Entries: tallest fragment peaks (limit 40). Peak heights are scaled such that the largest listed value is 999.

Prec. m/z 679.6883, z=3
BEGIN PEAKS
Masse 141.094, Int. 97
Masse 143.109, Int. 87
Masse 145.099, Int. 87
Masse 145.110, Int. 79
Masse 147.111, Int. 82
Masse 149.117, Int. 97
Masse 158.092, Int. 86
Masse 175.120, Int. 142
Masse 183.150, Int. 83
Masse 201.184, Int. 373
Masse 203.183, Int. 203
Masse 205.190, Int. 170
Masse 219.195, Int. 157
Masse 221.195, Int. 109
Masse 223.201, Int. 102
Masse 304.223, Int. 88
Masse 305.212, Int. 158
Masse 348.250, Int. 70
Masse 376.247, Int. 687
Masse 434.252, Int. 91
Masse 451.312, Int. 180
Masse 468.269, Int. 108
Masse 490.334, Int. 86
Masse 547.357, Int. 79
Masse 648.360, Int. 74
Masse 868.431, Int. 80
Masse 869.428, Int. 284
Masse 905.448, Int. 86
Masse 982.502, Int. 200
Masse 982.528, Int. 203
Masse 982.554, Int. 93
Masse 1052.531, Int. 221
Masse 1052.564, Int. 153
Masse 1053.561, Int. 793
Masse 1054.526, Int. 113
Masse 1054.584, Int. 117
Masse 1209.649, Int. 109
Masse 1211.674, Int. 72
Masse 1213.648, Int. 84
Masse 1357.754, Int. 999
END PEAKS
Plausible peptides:
1. [iTRAQ8plex]-YEATSEEPIMMK[iTRAQ8plex] - 55%
2. [iTRAQ8plex]-RQSPPDHDEYGK[iTRAQ8plex] - 5%
The evidence is split between these peptides.
Peak labels (top candidate):
- intact tag, 305.212
- y1, 451.312
- b1, 468.269
- y6, 1052.564

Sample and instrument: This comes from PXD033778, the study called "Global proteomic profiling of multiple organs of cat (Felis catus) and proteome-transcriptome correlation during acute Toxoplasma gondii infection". organism=Felis catus. Sample details: time: 7 days post-infection. The protein sample was treated with trypsin for digestion. Instrument used: TripleTOF 5600.